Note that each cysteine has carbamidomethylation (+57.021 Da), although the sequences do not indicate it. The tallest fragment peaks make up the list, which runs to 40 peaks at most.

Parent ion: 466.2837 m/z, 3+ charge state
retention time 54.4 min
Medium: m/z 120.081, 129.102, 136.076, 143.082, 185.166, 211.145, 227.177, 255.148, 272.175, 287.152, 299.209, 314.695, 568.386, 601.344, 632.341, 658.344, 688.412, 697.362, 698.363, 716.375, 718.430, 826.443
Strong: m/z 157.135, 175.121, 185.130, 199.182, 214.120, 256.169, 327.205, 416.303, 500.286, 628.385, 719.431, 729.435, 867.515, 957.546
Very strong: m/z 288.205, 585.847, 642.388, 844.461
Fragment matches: 416.303: y3 +LRK, 628.385: y5 +PD, 314.695: y5²⁺, 729.435: y6 +T, 844.461: y7 +N[+0.9840], 957.546: y8 +L, 185.130: b2 +IA, 256.169: b3 +A, 327.205: b4 +A, 129.102: y1-H2O, 826.443: y7-H2O, 157.135: a2, 299.209: a4, 214.120: internal AAA
Candidate: IAAAILN[+0.9840]TPDLRK
P(correct): 99%
Not ruled out: none
Chemical formula: C62H109N17O19
Theoretical neutral mass: 1395.8086 Da
Explained intensity: 43%
Bonds covered: 8 of 12
Protein match: Aspartate aminotransferase, mitochondrial (GOT2, P00505)
Location: 326-338
Protein's organism: Homo sapiens
Precursor neutral mass: 1395.829 Da

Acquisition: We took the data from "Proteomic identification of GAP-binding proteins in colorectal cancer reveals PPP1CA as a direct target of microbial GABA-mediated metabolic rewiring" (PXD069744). Taxonomy: Homo sapiens. Recorded for this sample: strain: RKO; material: cell lysate; health: colorectal cancer; treatment: vehicle (DMSO). The proteins underwent trypsin digestion. Acquisition: HCD on Orbitrap Fusion Lumos.